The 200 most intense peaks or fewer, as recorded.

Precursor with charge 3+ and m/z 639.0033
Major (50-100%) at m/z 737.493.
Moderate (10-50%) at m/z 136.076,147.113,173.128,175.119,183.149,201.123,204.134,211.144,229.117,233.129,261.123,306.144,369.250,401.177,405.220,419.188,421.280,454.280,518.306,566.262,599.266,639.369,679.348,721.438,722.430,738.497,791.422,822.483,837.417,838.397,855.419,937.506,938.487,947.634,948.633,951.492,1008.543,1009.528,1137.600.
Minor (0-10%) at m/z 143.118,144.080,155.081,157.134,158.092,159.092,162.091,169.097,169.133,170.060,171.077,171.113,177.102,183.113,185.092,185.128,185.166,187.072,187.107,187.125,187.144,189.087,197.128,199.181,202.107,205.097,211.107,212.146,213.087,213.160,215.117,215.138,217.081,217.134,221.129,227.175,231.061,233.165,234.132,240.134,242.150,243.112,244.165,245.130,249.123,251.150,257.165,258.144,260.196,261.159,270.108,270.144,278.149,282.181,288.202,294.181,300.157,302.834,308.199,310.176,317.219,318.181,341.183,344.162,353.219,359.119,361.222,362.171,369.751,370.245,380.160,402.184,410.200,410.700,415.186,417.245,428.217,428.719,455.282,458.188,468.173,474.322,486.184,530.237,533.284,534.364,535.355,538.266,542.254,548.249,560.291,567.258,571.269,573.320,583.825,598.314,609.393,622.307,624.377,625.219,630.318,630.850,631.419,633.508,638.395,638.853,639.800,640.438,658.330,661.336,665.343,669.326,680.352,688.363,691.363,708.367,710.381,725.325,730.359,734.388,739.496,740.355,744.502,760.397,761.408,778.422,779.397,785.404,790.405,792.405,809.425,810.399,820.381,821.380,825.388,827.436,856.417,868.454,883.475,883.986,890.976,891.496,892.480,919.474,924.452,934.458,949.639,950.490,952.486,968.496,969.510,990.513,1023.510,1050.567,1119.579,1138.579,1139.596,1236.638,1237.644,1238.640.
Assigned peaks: 147.113 [y1] | 204.134 [y2] | 317.219 [y3] | 454.280 [y4] | 624.377 [y6] | 721.438 [y7] | 361.222 [y7++] | 822.483 [y8] | 937.506 [y9] | 1008.543 [y10] | 1137.600 [y11] | 1236.638 [y12] | 261.123 [b2] | 362.171 [b3] | 419.188 [b4] | 566.262 [b5] | 679.348 [b6] | 778.422 [b7] | 187.107 [y2-NH3] | 1119.579 [y11-H2O] | 560.291 [y11-H2O++] | 892.480 [y17-H2O++] | 243.112 [b2-H2O] | 344.162 [b3-H2O] | 401.177 [b4-H2O] | 548.249 [b5-H2O] | 661.336 [b6-H2O] | 760.397 [b7-H2O] | 233.129 [a2] | 538.266 [a5] | 300.157 [internal VEA] | 306.144 [internal FTG] | 318.181 [internal GFI] | 518.306 [internal PGIHI] | 234.132 [a2 isotope] | 402.184 [b4-H2O isotope] | 455.282 [y4 isotope] | 680.352 [b6 isotope] | 1237.644 [y12 isotope] | 1238.640 [y12 2nd isotope]
Assignment: [Acetyl]-AFTGFIVEADTPGIHIGK [0.85]
Modifications: acetylation on the N-terminus | Explained intensity: 24% | Cleavages seen: 15 of 17 | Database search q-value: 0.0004 | Organism: Mus musculus | Observed mass: 1913.988 Da | Order not fixed by the main ion series: A1-F2, G13-I14

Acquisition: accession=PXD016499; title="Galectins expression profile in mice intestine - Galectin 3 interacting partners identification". The sample material stems from Mus musculus. Digestion protease: trypsin. The method of fragmentation was HCD.